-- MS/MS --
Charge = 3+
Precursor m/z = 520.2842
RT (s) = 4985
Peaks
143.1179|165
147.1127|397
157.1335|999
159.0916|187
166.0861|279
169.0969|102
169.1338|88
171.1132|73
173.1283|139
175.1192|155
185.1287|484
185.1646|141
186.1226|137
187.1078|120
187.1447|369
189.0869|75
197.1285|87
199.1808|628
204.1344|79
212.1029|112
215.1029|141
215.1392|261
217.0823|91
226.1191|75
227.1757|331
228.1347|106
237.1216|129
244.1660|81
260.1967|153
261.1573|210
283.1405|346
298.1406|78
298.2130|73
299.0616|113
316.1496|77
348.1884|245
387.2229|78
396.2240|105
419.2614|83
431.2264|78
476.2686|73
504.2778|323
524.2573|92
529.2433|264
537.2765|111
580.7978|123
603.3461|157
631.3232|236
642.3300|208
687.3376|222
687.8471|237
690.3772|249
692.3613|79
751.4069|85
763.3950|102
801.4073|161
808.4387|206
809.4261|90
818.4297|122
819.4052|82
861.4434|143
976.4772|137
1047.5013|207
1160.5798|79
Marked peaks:
157.1335	a2
185.1287	b2
147.1127	y1
631.3232	y12++
1047.5013	y10
260.1967	y2
861.4434	y8
976.4772	y9
580.7978	y11++
524.2573	y10++
1160.5798	y11
431.2264	y8++
298.2130	b3
476.2686	y4
Proposed peptides:
- ALLTLADGGRDESLK (prob. 99%)
Modified residues: none | Bond coverage: 9 of 14 | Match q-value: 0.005 | Source protein: Annexin A3 (Anxa3, P14669) | Stretches of unproven order: A1-L2, G8-D11, E12-S13

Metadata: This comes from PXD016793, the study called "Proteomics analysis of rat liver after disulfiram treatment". Organism of origin: Rattus norvegicus. Recorded for this sample: strain: Sprague-Dawley; material: liver; treatment: disulfiram; dose: 100 mg/kg body weight; medium: standard diet; time: 12 weeks. Digestion enzyme: trypsin. Fragmentation by HCD; spectra measured on Q Exactive.